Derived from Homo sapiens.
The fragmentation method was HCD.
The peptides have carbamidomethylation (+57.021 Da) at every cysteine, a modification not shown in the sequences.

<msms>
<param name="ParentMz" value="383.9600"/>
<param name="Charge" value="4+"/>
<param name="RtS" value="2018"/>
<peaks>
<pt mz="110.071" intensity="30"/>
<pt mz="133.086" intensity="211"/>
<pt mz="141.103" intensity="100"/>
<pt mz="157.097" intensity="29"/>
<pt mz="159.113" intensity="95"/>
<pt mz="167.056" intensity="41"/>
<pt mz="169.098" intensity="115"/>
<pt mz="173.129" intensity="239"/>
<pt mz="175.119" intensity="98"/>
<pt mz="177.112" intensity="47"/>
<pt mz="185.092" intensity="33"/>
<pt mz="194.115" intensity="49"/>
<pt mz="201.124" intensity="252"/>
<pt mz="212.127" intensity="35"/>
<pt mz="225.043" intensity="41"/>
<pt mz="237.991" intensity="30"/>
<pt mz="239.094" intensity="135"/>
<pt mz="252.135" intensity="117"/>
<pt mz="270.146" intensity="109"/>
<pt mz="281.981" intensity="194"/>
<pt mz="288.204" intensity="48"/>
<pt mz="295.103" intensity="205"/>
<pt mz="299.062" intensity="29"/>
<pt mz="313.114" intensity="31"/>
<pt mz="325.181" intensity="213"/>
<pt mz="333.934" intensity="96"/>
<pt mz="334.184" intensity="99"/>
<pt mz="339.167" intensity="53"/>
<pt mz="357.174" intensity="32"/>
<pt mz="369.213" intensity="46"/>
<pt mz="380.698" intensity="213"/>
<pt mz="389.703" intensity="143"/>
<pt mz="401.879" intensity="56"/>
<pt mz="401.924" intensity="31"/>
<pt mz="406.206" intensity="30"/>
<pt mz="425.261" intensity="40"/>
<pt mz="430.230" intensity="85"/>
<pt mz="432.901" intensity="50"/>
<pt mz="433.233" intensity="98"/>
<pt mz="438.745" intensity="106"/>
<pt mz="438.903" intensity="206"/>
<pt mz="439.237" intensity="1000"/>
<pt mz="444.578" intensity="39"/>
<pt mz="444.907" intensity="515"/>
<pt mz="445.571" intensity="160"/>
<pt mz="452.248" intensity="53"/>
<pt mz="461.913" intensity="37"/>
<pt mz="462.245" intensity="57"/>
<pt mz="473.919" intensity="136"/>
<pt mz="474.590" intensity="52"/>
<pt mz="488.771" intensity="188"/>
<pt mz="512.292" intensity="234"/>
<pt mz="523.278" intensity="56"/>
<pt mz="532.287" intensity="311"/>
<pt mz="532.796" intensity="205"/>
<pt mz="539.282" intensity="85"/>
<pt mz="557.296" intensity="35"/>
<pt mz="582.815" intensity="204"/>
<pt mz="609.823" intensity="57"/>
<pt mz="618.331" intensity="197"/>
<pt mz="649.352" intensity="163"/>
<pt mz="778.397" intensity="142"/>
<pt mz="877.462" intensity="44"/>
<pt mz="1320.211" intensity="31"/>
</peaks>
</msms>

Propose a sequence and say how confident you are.
* ISPATSVVQ[Deamidated]HSHLR - 0.99

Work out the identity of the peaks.
imm H = 110.071, internal-PA-CO = 141.103, internal-SP-CO = 157.097, internal-PA = 169.098, a2 = 173.129, y1 = 175.119, internal-SP = 185.092, b2 = 201.124, internal-PAT-H2O = 252.135, internal-PAT = 270.146, y2 = 288.204, y5++ = 325.181, y12++++ = 333.934, y12++++ M+1 = 334.184, b4 = 369.213, y6-H2O++ = 380.698, y6++ = 389.703, y3 = 425.261, y7-H2O++ = 430.230, y7++ = 439.237, y12+++ = 444.907, b5-H2O = 452.248, y13+++ = 473.919, y8++ = 488.771, y4 = 512.292, y9-H2O++ = 523.278, y9++ = 532.287, b6-H2O = 539.282, b6 = 557.296, y10++ = 582.815, y11-NH3++ = 609.823, y11++ = 618.331, y5 = 649.352, y6 = 778.397, y7 = 877.462